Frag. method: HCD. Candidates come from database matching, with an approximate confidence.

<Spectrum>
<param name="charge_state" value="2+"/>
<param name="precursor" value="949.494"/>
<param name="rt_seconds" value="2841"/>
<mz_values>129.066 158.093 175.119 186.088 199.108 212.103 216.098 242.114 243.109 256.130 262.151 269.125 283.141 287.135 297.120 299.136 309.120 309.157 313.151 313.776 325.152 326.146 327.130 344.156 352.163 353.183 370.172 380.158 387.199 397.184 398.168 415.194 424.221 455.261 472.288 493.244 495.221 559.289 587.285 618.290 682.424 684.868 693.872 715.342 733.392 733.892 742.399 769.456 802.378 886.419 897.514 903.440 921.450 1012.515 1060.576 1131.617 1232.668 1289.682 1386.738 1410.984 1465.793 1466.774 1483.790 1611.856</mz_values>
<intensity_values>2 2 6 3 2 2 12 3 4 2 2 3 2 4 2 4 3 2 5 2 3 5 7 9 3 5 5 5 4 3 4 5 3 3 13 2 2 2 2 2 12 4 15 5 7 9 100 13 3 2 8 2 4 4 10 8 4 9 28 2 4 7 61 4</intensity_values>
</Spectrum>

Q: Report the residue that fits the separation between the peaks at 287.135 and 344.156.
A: Observed 57.021, residue mass 57.021, matched to glycine (G).

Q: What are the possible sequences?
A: TNAGAPPGTAYQSPLPLSR, 0.99

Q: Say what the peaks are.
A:
y(14)(2+)	742.399
y(14)	1483.790
y(13)	1386.738
y(13)(2+)	693.872
y(4)	472.288
y(7)	769.456
y(6)	682.424
b(2)	216.098
y(9)	1060.576
y(12)	1289.682
b(4)	344.156
y(14)-NH3(2+)	733.892
y(8)	897.514
y(10)	1131.617
y(14)-H2O(2+)	733.392
y(14)-NH3	1466.774
b(4)-NH3	327.130
y(1)	175.119
internal-PPGT	353.183
b(4)-H2O	326.146
internal-QSP	313.151
b(5)	415.194
a(5)	387.199
y(16)	1611.856
b(3)	287.135
b(5)-NH3	398.168
y(11)	1232.668
internal-NAG	243.109
y(13)-H2O(2+)	684.868
internal-NA	186.088
internal-PPGTA	424.221
b(5)-H2O	397.184
b(3)-H2O	269.125
y(4)-NH3	455.261
internal-AG	129.066
internal-PGTAYQ	618.290
internal-PPGTAY	587.285
y(2)	262.151
internal-PGT	256.130
b(6)-NH3	495.221
y(1)-NH3	158.093

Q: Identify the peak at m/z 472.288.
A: m/z 472.288 is due to y(4), that is, the last 4 residues (PLSR), charge 1+.